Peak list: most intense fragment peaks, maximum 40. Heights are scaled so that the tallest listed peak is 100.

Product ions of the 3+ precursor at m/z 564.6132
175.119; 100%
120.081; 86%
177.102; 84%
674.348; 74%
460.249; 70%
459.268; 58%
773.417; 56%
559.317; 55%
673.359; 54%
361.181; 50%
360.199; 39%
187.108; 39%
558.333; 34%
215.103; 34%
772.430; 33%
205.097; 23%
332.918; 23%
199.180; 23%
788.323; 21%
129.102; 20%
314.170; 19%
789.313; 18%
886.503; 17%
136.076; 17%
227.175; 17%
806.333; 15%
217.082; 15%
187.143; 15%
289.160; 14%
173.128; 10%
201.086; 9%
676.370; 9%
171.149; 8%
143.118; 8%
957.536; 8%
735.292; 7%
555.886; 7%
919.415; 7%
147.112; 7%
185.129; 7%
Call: GFGTDEQAIVDVVAN[Deamidated]R
Conf.: uncertain
Fragment ions: imm. F (120.081) | y1 (175.119) | a2 (177.102) | internal-AI (185.129) | internal-VD-CO (187.108) | b2 (205.097) | internal-VD (215.103) | internal-TD (217.082) | internal-VDV (314.170) | y3 (361.181) | y4 (460.249) | y5 (559.317) | y6 (674.348) | b7 (735.292) | y7 (773.417) | b8-H2O (788.323) | b8-NH3 (789.313) | b8 (806.333) | y8 (886.503) | b9 (919.415) | y9 (957.536)

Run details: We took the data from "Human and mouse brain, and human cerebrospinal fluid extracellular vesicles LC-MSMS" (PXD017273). The study's record names Homo sapiens and Mus musculus. The sample: material: cerebrospinal fluid extracellular vesicles; extract: phosphatidylserine affinity capture (MagCapture), in-gel digestion. Protease: trypsin. Which instrument and fragmentation? Q Exactive HF and HCD.